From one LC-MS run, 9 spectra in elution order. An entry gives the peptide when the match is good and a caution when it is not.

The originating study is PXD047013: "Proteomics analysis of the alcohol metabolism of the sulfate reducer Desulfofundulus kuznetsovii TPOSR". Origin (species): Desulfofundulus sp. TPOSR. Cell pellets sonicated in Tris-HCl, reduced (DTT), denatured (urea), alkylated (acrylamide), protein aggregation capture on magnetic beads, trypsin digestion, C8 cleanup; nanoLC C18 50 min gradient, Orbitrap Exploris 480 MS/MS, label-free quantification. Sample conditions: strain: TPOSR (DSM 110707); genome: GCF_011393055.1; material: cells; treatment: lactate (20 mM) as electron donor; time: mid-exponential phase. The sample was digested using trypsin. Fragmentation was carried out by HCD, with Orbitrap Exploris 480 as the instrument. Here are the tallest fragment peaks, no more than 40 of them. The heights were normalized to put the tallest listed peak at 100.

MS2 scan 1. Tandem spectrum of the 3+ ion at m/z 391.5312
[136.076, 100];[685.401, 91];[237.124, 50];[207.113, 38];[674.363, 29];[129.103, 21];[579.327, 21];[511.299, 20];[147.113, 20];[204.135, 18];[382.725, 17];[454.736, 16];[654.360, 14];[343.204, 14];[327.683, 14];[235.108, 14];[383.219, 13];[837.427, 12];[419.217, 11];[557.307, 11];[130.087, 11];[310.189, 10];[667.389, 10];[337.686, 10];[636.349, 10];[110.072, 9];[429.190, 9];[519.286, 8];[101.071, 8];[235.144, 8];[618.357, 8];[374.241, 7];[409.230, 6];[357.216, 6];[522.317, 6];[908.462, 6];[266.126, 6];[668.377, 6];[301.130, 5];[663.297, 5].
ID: TYAYYHQVK [confident]
Monoisotopic mass: 1171.5662 Da | Matched intensity: 58% | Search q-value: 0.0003 | Precursor neutral mass: 1171.572 Da | Specificity: one end was not made by the enzyme | Order not shown by the fragments: T1-Y2, Q7-V8
Annotated peaks:
ion	m/z
Y immonium	136.076
a2	237.124
internal-YA-CO	207.113
y5	674.363
y1-H2O	129.103
y4	511.299
y1	147.113
y7²⁺	454.736
internal-YA	235.108
y6	837.427
y6²⁺	419.217
y1-NH3	130.087
y5²⁺	337.686
H immonium	110.072
internal-YHQ	429.190
Q immonium	101.071
y3	374.241
y3-NH3	357.216
y7	908.462
internal-HQ	266.126
internal-YH	301.130

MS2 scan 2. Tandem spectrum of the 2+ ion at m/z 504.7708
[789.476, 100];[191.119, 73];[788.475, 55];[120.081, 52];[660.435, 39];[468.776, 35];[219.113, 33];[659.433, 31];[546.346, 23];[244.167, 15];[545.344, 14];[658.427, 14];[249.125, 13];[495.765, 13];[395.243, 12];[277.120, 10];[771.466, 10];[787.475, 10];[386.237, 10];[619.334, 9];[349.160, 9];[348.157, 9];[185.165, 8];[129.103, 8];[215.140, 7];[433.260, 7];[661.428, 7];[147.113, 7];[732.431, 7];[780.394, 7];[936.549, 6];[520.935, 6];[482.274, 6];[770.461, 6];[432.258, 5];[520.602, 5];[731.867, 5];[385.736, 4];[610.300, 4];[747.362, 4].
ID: EFLHTHPK [probable]
Monoisotopic mass: 1007.5189 Da | Matched intensity: 20% | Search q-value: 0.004 | From protein: Fatty-acyl-CoA synthase (SAMN02745219_01463, A0A1M6FGX7) | Protein positions: 457-464 | Precursor neutral mass: 1007.527 Da | Specificity: one end was not made by the enzyme | Order not shown by the fragments: E1-F2, T5-H6
Annotated peaks:
ion	m/z
F immonium	120.081
y2	244.167
a2	249.125
parent-H2O²⁺	495.765
b2	277.120
y5	619.334
y1-H2O	129.103
y1	147.113
y4	482.274
b5-H2O	610.300
b6-H2O	747.362

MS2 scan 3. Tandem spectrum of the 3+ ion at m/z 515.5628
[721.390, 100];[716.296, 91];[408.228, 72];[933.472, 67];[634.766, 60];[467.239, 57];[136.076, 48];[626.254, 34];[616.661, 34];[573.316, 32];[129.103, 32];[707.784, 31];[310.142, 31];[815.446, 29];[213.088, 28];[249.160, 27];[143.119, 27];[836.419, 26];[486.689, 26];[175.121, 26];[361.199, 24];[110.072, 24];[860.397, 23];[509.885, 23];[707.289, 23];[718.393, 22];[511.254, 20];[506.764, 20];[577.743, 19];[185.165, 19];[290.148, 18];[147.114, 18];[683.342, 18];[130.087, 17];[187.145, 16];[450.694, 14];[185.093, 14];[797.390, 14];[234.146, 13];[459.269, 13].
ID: IYNVEEADNGNLR with a calcium ion in place of two protons (+37.947 Da); the site is not settled [probable]
From protein: NADPH-dependent glutamate synthase beta chain (SAMN02745219_00786, A0A1M6CWT1) | Protein positions: 794-806 | Precursor neutral mass: 1543.667 Da
Annotated peaks:
ion	m/z
y12²⁺	716.296
y11²⁺	634.766
Y immonium	136.076
y11-NH3²⁺	626.254
y5	573.316
y12-NH3²⁺	707.784
a2	249.160
y1	175.121
parent-NH3³⁺	509.885
y12-H2O²⁺	707.289
y10²⁺	577.743
y4	459.269

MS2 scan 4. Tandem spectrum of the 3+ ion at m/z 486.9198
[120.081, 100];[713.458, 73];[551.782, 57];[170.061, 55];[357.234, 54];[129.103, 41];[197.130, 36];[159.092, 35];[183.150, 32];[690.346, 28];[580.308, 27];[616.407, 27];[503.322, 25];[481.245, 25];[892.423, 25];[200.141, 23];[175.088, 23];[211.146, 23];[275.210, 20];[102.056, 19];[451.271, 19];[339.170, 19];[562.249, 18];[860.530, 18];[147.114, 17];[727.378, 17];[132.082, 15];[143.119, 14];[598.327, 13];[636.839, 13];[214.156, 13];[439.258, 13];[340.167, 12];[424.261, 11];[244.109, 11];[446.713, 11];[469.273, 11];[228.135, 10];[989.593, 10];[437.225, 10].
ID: WGLPIW[+15.9949]KDENGK [probable]
Monoisotopic mass: 1457.7303 Da | Matched intensity: 29% | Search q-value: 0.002 | Precursor neutral mass: 1457.738 Da | Order not shown by the fragments: P4-I5, D8-G11
Annotated peaks:
ion	m/z
y9²⁺	551.782
y1-H2O	129.103
W immonium	159.092
y6	690.346
parent-NH3³⁺	481.245
y7	892.423
E immonium	102.056
y5	562.249
y1	147.114
y11²⁺	636.839
b2	244.109
y7²⁺	446.713

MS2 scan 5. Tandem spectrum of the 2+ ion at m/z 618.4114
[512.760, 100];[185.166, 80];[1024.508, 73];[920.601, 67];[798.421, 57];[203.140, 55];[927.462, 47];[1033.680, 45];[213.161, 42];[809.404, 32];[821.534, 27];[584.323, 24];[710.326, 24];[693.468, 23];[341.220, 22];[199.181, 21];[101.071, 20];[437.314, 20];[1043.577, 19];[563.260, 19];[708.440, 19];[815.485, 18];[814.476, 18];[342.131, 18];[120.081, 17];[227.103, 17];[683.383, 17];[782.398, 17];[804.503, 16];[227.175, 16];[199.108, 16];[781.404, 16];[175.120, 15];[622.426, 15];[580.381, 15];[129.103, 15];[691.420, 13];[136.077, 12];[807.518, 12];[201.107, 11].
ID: IVQAGKPLLIIA [likely]
Precursor neutral mass: 1234.808 Da
Annotated peaks:
ion	m/z
a2	185.166
b9	920.601
y2	203.140
b10	1033.680
b2	213.161
b3	341.220
Q immonium	101.071
internal-PLLI	437.314
b8	807.518

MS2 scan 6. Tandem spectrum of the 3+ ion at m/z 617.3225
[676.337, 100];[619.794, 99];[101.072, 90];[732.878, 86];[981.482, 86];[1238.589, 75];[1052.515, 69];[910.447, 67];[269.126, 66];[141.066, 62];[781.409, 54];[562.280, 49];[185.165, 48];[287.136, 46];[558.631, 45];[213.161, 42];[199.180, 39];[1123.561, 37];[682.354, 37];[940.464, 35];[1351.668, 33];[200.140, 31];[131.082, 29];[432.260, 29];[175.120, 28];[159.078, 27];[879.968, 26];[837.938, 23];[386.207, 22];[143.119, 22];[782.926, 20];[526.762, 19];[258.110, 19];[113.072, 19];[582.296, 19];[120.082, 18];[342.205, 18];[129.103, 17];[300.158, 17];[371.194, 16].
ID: no confident match
Precursor neutral mass: 1848.946 Da

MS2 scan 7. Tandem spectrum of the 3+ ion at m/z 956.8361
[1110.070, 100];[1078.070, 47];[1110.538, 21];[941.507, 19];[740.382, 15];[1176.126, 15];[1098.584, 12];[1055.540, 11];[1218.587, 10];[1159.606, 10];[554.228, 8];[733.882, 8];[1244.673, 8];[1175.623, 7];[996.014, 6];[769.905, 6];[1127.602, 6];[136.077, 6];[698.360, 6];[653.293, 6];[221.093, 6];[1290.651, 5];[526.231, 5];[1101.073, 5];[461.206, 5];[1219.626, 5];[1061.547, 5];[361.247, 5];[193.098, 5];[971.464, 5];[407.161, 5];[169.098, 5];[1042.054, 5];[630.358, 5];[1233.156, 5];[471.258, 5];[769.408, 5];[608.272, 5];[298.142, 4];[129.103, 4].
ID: ETIED[+14.0157]LRGGLPAEAALYNPVDVLGDAR [unlikely] / E[+14.0157]TIEDLRGGLPAEAALYNPVDVLGDAR [unlikely] / ETIE[+14.0157]DLRGGLPAEAALYNPVDVLGDAR [unlikely] / ETIEDLR[+14.0157]GGLPAEAALYNPVDVLGDAR [unlikely]
These differ only in where the modification sits.
Precursor neutral mass: 2867.486 Da
Annotated peaks (best match):
ion	m/z
y9	941.507
b10	1098.584
y10	1055.540
b14²⁺	733.882
b15²⁺+i	769.905
Y immonium	136.077
b13²⁺	698.360
y6	630.358
y9²⁺	471.258
b15²⁺	769.408
internal-PAE	298.142

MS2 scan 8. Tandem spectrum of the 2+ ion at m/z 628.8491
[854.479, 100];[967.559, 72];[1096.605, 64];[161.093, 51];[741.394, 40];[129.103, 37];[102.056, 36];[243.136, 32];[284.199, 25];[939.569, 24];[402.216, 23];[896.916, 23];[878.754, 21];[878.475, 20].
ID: DADRIIGLLEAA [probable]
Monoisotopic mass: 1255.6772 Da | Matched intensity: 78% | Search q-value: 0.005 | From protein: Septum site-determining protein MinD (SAMN02745219_01489, A0A1M6FJB3) | Protein positions: 151-162 | Precursor neutral mass: 1255.684 Da | Specificity: one end was not made by the enzyme | Order not shown by the fragments: D1-G7
Annotated peaks:
ion	m/z
b8	854.479
b9	967.559
b10	1096.605
y2	161.093
b7	741.394
E immonium	102.056
internal-LE	243.136
internal-IIG	284.199
a9	939.569

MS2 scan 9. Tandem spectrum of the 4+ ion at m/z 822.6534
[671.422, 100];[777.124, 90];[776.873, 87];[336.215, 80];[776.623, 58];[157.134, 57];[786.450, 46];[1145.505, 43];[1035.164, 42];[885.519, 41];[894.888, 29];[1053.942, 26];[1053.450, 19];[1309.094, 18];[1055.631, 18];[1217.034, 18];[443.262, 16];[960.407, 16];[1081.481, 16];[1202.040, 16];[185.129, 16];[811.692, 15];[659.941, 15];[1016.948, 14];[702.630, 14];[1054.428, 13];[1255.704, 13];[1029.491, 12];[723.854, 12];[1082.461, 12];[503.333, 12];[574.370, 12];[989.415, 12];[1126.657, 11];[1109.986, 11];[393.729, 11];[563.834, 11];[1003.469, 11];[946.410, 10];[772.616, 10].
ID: ALPDGMGFNALTGEYVNMIEAGIVDPAKVTR + a calcium ion in place of two protons (+37.947 Da) (site open) [possible]
Precursor neutral mass: 3286.584 Da
Annotated peaks:
ion	m/z
y6	671.422
y29⁴⁺+2i	777.124
y29⁴⁺+i	776.873
y6²⁺	336.215
y29⁴⁺	776.623
a2	157.134
y7	786.450
y29³⁺	1035.164
y8	885.519
y10	1055.631
y8²⁺	443.262
b2	185.129
y12	1255.704
y4	503.333
y5	574.370
y11	1126.657
y7²⁺	393.729
y11²⁺	563.834